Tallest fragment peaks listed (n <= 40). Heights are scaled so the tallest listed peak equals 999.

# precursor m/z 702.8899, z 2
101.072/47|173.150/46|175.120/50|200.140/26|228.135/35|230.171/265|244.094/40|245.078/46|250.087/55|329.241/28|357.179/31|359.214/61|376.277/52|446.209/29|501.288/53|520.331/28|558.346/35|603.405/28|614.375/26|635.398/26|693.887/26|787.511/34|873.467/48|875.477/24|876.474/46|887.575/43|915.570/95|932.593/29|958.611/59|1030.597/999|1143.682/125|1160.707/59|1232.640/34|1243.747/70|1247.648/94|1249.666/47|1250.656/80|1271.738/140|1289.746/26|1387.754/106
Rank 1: (+229.16)-EK(+229.16)AQDLQD (0.98)
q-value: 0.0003 | Observed mass: 1403.765 Da | Residues whose order the peaks leave open: K2-A3
Peak labels:
- 359.214: b1
- 787.511: b3
- 915.570: b4
- 1030.597: b5
- 1143.682: b6
- 1271.738: b7
- 244.094: y2-H2O
- 245.078: y2-NH3
- 357.179: y3-H2O
- 887.575: a4
- 1243.747: a7
- 693.887: prec-H2O 2+
- 101.072: immonium Q
- 230.171: tag ion

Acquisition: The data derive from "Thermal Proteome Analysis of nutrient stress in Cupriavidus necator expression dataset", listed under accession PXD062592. Organism: Cupriavidus necator H16. The sample: strain: H16; material: cells. The protein sample was treated with trypsin for digestion. Analysis was carried out on Q Exactive. Note that fragments of known charge are reported as if singly charged.